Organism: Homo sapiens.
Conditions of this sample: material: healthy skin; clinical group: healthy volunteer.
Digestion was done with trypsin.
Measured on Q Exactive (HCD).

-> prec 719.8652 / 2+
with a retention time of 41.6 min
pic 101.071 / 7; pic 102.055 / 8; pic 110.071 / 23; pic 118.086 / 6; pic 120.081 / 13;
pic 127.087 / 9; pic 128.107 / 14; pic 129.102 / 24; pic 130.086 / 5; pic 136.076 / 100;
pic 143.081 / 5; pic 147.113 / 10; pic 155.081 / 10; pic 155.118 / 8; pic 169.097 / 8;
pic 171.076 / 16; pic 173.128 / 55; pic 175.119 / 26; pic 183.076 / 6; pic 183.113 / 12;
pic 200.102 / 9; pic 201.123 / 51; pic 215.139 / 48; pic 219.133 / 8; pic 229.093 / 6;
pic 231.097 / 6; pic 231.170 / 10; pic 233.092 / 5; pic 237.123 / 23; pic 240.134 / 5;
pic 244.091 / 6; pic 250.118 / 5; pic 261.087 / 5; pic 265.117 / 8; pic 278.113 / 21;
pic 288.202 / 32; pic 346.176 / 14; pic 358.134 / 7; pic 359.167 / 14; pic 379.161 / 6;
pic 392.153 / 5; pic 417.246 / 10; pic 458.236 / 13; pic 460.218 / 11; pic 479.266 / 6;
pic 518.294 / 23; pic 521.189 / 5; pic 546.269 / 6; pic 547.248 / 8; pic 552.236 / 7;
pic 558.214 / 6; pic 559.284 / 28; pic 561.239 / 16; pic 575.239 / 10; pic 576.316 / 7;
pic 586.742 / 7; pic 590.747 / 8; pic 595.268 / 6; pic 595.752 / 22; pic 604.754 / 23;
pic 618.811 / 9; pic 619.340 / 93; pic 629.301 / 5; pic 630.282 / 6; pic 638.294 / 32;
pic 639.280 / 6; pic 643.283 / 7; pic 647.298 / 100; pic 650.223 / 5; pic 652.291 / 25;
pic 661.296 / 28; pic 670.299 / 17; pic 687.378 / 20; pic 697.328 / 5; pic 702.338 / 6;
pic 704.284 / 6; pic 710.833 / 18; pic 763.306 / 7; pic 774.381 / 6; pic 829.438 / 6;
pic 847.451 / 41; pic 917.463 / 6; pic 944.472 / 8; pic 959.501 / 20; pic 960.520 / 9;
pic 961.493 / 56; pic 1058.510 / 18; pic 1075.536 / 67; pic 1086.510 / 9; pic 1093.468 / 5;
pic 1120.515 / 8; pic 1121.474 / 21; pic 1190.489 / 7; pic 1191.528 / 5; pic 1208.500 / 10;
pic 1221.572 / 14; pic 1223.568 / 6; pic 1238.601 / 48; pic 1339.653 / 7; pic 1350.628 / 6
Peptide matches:
1. VTYNNEVTTEIR (99%)
Theoretical neutral mass: 1437.7100 Da
Share of listed intensity explained: 49%
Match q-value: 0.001
Protein: Collagen alpha-3(VI) chain (COL6A3, P12111)
Location: 2448-2459
Organism: Homo sapiens
Interpreted peaks: 102.055: immonium E, 136.076: immonium Y, 173.128: a2, 175.119: y1, 183.113: b2-H2O, 201.123: b2, 229.093: internal NN, 231.097: internal TE, 237.123: internal TY-CO, 244.091: internal NE, 250.118: internal YN-CO, 265.117: internal TY, 278.113: internal YN, 288.202: y2, 346.176: b3-H2O, 358.134: internal NNE, 379.161: internal TYN, 392.153: internal YNN, 417.246: y3, 460.218: b4-H2O, 518.294: y4, 575.239: b5-NH3, 619.340: y5, 704.284: b6-NH3, 829.438: y7-H2O, 847.451: y7, 944.472: y8-NH3, 961.493: y8, 1058.510: y9-NH3, 1075.536: y9, 1221.572: y10-NH3, 1238.601: y10, 1339.653: y11